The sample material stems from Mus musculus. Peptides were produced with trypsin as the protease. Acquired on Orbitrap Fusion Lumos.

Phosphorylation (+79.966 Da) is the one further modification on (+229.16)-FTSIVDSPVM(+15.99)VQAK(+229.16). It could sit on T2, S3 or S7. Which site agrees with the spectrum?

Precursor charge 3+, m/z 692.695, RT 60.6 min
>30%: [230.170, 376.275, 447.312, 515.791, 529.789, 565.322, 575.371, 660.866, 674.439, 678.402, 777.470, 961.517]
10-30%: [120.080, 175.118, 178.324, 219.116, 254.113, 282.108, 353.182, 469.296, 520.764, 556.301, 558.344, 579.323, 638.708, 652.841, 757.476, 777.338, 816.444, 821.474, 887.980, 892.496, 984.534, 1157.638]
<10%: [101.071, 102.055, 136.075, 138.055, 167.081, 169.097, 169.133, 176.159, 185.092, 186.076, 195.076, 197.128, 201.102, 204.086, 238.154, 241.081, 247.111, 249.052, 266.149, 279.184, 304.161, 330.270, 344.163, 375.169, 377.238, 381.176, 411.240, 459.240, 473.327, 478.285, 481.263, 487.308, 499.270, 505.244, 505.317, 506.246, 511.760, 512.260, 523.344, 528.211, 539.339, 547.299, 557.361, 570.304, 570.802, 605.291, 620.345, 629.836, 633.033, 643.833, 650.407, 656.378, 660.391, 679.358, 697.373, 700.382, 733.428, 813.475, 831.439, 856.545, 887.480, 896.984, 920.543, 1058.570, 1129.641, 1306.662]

Modification at S7 explains b(3) at 565.322, b(4) at 678.402 and b(5) at 777.470; modification at S3 does not. When tested against b(3) at 565.322, b(4) at 678.402 and b(5) at 777.470, the placement at S7 holds and the placement at T2 does not. S7 is the site: (+229.16)-FTSIVDS(+79.97)PVM(+15.99)VQAK(+229.16).

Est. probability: 0.90
Marked peaks:
- 101.071: Q immonium
- 120.080: F immonium
- 169.133: int. PV-CO
- 197.128: int. PV
- 219.116: int. VM(+15.99)-CO
- 230.170: tag ion
- 247.111: int. VM(+15.99)
- 344.163: int. PVM(+15.99)
- 375.169: int. M(+15.99)VQ
- 376.275: y(1)
- 377.238: b(1)
- 411.240: y(5)++
- 447.312: y(2)
- 478.285: b(2)
- 557.361: y(3)-H2O
- 558.344: y(3)-NH3
- 565.322: b(3)
- 575.371: y(3)
- 650.407: a(4)
- 660.391: b(4)-H2O
- 674.439: y(4)
- 678.402: b(4)
- 757.476: y(5)-CH4SO
- 777.470: b(5)
- 821.474: y(5)
- 856.545: y(6)-CH4SO
- 892.496: b(6)
- 920.543: y(6)
- 961.517: b(7)-H3PO4
- 1058.570: b(8)-H3PO4
- 1157.638: b(9)-H3PO4